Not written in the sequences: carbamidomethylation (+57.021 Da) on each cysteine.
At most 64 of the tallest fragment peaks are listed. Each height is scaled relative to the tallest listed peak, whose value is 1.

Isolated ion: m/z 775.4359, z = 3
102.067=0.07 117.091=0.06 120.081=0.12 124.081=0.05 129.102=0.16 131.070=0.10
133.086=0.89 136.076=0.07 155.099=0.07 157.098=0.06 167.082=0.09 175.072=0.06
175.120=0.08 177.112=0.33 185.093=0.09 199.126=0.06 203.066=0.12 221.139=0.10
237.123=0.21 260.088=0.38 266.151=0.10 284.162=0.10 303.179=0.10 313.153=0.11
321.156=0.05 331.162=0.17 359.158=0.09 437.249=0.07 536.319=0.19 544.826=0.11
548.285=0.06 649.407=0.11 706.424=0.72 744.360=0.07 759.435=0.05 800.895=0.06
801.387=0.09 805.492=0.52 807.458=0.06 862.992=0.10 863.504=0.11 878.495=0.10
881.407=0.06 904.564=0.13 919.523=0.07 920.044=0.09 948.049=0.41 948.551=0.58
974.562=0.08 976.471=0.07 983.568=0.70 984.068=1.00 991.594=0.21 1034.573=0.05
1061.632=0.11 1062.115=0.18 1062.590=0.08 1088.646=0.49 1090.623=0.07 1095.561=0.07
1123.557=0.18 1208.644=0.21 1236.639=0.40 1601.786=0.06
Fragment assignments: y18++ 13C = 984.07 | y6 = 706.42 | y18++ = 983.57 | y17++ 13C = 948.55 | y7 = 805.49 | y10 = 1088.65 | y17++ = 948.05 | b12 = 1236.64 | b3 = 260.09 | y9 = 991.59 | a12 = 1208.64 | y4 = 536.32 | b11 = 1123.56 | a4 = 331.16 | int(GV-CO) = 129.10 | y8 = 904.56 | imm. F = 120.08 | b2 = 203.07 | y5 = 649.41 | y10++ = 544.83 | int(PSV) = 284.16 | int(PSV-H2O) = 266.15 | y15++ = 862.99 | int(PS) = 185.09 | int(PS-H2O) = 167.08 | b4 = 359.16 | y1 = 175.12 | y9-NH3 = 974.56 | imm. Y = 136.08 | y3 = 437.25 | b10 = 976.47 | a11 = 1095.56 | int(GV) = 157.10 | a2 = 175.07 | y2-NH3 = 321.16
Sequences that fit: {"SDGVAGLYRGFLPSVVGIVVYR": "90%"}
Calculated mass: 2323.2689 Da
Precursor error: +7.3 ppm
Source protein: ADP,ATP carrier protein 2 (PET9, P18239)
Location: 183-204
Organism: Saccharomyces cerevisiae
Measured neutral mass: 2323.286 Da

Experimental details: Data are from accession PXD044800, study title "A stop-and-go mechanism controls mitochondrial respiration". Source species: Saccharomyces cerevisiae. Sample details: material: mitochondria. The enzyme used for digestion was trypsin. Spectra from Orbitrap Exploris 480.